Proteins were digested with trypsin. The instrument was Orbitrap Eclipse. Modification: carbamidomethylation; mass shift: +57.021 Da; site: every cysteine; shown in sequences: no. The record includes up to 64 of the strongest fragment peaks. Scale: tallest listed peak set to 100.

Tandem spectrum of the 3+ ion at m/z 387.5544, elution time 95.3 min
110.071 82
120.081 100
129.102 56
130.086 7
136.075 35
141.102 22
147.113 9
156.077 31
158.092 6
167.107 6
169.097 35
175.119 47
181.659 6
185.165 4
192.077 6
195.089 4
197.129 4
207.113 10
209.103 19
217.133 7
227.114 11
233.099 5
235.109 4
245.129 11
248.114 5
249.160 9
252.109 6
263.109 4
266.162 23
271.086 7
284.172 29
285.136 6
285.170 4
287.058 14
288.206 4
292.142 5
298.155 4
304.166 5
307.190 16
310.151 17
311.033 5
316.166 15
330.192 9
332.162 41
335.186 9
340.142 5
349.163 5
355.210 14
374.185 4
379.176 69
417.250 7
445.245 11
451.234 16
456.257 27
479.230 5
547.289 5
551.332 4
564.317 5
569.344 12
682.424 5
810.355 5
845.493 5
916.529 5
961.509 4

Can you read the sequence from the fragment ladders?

Charge 3+ and m/z 387.5544 put the neutral mass of the precursor at 1159.641 Da.

From the C-terminus, the y series, with water plus one proton (19.018) as its origin:
y1 147.113: +128.095 = K
y2 284.172: +137.059 = H
y3 355.210: +71.038 = A
y4 456.257: +101.047 = T
y5 569.344: +113.087 = L/I
y6 682.424: +113.080 = L/I
y7 845.493: +163.069 = Y
y8 916.529: +71.036 = A
Mass difference, last y ion to MH+: 244.12 = a gap that may be F + P, or L/I + M (this step gives no order)

b ions read from the N-terminal end; the starting point is a proton (1.007):
b2 245.129: +244.122 = a gap that may be F + P, or L/I + M (this step gives no order)
b3 316.166: +71.037 = A
b4 479.230: +163.064 = Y

Partial sequence: <gap 244.122>AYLLTAHK. Any L could be I.

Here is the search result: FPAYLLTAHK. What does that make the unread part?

Gap 244.122 -> FP (244.121)
Calculated mass 1159.639 Da; observed 1159.641 Da.

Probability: 0.99
Matched peaks:
110.071 H immonium
120.081 F immonium
129.102 y(1)-H2O
130.086 y(1)-NH3
136.075 Y immonium
141.102 int. PA-CO
147.113 y(1)
169.097 int. PA
207.113 int. AY-CO
209.103 int. AH
217.133 a(2)
235.109 int. AY
245.129 b(2)
266.162 y(2)-H2O
284.172 y(2)
292.142 int. TAH-H2O
298.155 b(3)-H2O
310.151 int. TAH
316.166 b(3)
332.162 int. PAY
355.210 y(3)
445.245 int. PAYL
451.234 a(4)
456.257 y(4)
479.230 b(4)
551.332 y(5)-H2O
569.344 y(5)
682.424 y(6)
845.493 y(7)
916.529 y(8)